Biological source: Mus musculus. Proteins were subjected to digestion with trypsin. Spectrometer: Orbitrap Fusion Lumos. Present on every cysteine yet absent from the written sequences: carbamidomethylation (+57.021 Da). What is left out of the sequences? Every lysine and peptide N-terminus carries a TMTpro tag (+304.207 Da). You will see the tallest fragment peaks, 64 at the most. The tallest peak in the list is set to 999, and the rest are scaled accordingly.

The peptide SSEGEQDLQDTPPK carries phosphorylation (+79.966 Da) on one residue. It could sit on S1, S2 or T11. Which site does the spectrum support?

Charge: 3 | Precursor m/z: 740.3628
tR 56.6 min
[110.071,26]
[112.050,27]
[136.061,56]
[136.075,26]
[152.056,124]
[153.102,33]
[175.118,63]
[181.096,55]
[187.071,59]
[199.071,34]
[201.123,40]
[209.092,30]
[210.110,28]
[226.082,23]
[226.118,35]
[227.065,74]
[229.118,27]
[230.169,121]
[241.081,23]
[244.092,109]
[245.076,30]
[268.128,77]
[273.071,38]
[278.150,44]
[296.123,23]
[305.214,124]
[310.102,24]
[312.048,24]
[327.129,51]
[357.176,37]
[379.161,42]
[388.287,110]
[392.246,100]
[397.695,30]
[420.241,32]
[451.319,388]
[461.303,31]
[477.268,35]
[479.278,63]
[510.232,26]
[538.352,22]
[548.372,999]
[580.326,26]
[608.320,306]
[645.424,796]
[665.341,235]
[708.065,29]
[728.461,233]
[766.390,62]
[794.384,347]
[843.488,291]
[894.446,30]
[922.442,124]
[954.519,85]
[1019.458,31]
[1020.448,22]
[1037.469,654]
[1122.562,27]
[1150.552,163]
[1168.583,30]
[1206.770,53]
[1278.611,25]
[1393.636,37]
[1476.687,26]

Assigned site T11: SSEGEQDLQDT[+79.9663]PPK. A fit to b(3) at 608.320, b(5) at 794.384 and b(7) at 1037.469 is obtained with T11 and not with S2. Take b(3) at 608.320, b(5) at 794.384 and b(7) at 1037.469: this evidence fits T11 and not S1.

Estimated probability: 99%
Annotation:
  451.319 y(1)
  548.372 y(2)
  645.424 y(3)
  392.246 b(1)
  479.278 b(2)
  608.320 b(3)
  665.341 b(4)
  794.384 b(5)
  922.442 b(6)
  1037.469 b(7)
  1150.552 b(8)
  1278.611 b(9)
  1393.636 b(10)
  728.461 y(4)-H3PO4
  843.488 y(5)-H3PO4
  1019.458 b(7)-H2O
  1020.448 b(7)-NH3
  1476.687 b(11)-H3PO4
  580.326 a(3)
  766.390 a(5)
  894.446 a(6)
  1122.562 a(8)
  187.071 int. EG
  201.123 int. DL-CO
  229.118 int. DL
  244.092 int. QD
  357.176 int. QDL
  305.214 whole tag